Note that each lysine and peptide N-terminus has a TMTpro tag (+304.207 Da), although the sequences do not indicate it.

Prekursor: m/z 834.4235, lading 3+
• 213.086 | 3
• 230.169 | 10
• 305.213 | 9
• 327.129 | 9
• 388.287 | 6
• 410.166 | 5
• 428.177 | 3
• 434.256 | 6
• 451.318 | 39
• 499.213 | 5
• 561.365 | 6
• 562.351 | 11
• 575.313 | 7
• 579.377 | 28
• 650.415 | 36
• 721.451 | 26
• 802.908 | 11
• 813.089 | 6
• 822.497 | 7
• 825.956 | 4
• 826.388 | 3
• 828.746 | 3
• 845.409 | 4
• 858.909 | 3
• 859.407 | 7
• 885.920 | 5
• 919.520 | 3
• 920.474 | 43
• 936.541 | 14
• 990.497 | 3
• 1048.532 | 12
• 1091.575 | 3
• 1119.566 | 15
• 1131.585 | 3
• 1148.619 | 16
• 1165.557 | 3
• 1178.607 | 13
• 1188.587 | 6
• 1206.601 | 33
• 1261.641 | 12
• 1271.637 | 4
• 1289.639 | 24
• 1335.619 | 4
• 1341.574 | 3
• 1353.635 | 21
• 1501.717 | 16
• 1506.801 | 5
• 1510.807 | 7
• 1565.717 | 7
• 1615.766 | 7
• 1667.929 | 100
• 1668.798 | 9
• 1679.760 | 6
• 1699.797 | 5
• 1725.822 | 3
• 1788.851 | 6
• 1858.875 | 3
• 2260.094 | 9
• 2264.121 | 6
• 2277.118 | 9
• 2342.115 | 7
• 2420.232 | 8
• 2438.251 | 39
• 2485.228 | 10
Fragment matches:
- 213.086: internal PD
- 305.213: intact tag
- 327.129: internal PDN
- 428.177: internal PDNT
- 434.256: b_1
- 451.318: y_1
- 499.213: internal PDNTA
- 561.365: y_2-H2O
- 562.351: y_2-NH3
- 579.377: y_2
- 650.415: y_3
- 721.451: y_4
- 813.089: prec-CH4SO+++
- 822.497: y_5
- 828.746: prec-NH3+++
- 919.520: y_6-NH3
- 920.474: b_5
- 936.541: y_6
- 1048.532: b_6
- 1091.575: a_7
- 1119.566: b_7
- 1131.585: y_8-NH3
- 1148.619: y_8
- 1178.607: a_8
- 1188.587: b_8-H2O
- 1206.601: b_8
- 1289.639: b_9-CH4SO
- 1335.619: b_9-H2O
- 1353.635: b_9
- 1501.717: b_11-CH4SO
- 1565.717: b_11
- 1615.766: b_12-CH4SO
- 1679.760: b_12
- 1858.875: b_15-CH4SO
Matches: {"ERNTDQASM(ox)PDNTAAQK": "near certain"}
PTMs: oxidation on M9 | Calculated monoisotopic mass: 2500.2473 Da | Error: +0.5 ppm | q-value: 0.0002 | Observed mass: 2500.249 Da | Order not shown by the fragments: R2-D5, P10-D11

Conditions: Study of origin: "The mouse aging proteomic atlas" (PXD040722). Organism: Mus musculus. Proteins were cut into peptides with trypsin. Which instrument? Orbitrap Fusion Lumos.